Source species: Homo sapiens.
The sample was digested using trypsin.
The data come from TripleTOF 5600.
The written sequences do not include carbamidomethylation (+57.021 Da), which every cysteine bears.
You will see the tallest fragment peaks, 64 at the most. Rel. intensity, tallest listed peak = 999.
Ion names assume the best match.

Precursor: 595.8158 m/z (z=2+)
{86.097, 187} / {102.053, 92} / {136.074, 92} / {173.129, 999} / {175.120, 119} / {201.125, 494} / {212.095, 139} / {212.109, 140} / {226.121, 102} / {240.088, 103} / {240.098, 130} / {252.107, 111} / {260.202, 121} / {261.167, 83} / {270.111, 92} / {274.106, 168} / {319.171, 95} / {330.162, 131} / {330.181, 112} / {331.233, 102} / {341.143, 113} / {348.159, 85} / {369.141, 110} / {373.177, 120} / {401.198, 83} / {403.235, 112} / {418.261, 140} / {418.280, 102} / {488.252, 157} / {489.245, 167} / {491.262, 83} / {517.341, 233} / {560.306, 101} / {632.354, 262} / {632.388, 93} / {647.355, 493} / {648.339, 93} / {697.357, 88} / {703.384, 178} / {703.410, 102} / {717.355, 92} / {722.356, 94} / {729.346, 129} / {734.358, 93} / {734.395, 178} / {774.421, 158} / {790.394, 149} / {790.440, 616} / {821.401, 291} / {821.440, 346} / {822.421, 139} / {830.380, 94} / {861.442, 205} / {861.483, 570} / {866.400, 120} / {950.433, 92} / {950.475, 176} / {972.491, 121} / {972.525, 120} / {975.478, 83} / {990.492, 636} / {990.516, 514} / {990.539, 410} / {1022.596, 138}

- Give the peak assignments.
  {"y2 +LK": 260.20, "y3 +A": 331.23, "y4 +S": 418.26, "y5 +V": 517.34, "y6 +D": 632.35, "y7 +A": 703.41, "y8 +S": 790.44, "y9 +A": 861.48, "y10 +E": 990.52, "b2 +SI": 201.13, "b3 +E": 330.16, "b4 +A": 401.20, "y10-H2O": 972.49, "a2": 173.13, "internal-SAD": 274.11, "internal-SADV": 373.18, "immonium L/I": 86.10}

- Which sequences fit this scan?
  SIEASADVSALK, 0.99

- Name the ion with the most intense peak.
  m/z 173.129 represents a2, namely the first 2 residues (SI), charge 1+, minus CO.

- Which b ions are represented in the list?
  b2, b3 and b4.